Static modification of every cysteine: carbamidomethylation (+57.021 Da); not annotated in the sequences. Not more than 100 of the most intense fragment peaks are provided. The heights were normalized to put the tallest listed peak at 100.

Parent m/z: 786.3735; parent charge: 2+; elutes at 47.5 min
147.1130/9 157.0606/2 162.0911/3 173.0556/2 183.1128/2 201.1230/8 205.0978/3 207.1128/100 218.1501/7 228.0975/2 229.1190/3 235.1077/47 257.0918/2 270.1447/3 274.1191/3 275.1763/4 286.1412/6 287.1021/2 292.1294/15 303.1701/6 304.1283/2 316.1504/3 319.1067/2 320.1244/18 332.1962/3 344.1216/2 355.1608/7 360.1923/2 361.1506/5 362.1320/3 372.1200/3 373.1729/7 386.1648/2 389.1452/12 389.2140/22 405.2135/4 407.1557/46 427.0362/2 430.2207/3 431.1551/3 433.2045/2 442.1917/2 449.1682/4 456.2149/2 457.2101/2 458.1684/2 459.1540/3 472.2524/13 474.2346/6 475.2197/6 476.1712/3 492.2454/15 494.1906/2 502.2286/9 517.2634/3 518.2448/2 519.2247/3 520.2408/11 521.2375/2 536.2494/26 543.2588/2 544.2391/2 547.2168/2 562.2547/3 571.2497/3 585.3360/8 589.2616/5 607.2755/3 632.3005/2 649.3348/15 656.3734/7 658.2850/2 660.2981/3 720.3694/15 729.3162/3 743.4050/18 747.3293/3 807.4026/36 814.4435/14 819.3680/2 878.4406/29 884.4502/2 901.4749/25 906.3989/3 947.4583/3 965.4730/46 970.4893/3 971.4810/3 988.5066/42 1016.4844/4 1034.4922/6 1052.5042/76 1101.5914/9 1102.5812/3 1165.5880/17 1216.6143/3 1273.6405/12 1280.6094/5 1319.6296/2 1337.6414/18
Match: SFGDLSSASAIM[+15.9949]GNAK, 99%
Mods: oxidation on M12
Chemical formula: C65H106N18O25S
Calculated mass: 1570.7297 Da
Mass error: +1.7 ppm
Bonds covered: 14 of 15
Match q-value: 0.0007
Neutral mass: 1570.732 Da
Peptide ends: one end was not made by the enzyme
Fragment matches: {"y1": 147.1130, "GD internal": 173.0556, "y2-NH3": 201.1230, "FG internal": 205.0978, "a2": 207.1128, "y2": 218.1501, "DL internal": 229.1190, "b2": 235.1077, "b3-H2O": 274.1191, "GDL internal": 286.1412, "b3": 292.1294, "DLS internal": 316.1504, "M[+15.9949]GN internal": 319.1067, "FGD internal": 320.1244, "y3": 332.1962, "GDLS internal": 373.1729, "b4-H2O": 389.1452, "y4": 389.2140, "b4": 407.1557, "y5-CH4SO": 472.2524, "y10-H2O++": 474.2346, "a5": 492.2454, "b5-H2O": 502.2286, "y11-NH3++": 518.2448, "y5-NH3": 519.2247, "b5": 520.2408, "y5": 536.2494, "y6-CH4SO": 585.3360, "b6-H2O": 589.2616, "b6": 607.2755, "y6": 649.3348, "y7-CH4SO": 656.3734, "y7": 720.3694, "y8-CH4SO": 743.4050, "b8-H2O": 747.3293, "y8": 807.4026, "y9-CH4SO": 814.4435, "y9": 878.4406, "y10-CH4SO": 901.4749, "y10-H2O": 947.4583, "y10": 965.4730, "y11-CH4SO": 988.5066, "y11-H2O": 1034.4922, "y11": 1052.5042, "y12-CH4SO": 1101.5914, "y12": 1165.5880, "y13-CH4SO": 1216.6143, "y14-CH4SO": 1273.6405, "y13": 1280.6094, "y14-H2O": 1319.6296, "y14": 1337.6414}

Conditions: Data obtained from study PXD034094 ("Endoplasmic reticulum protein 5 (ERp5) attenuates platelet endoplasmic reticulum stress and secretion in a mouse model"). Source species: Mus musculus. Experimental condition: genotype: wild type; material: platelet releasate; treatment: thrombin 0.5 U/ml; time: 5 min; sex: male. Digestion was done with trypsin. The peptide ions were fragmented by HCD; the mass spectrometer was Q Exactive HF.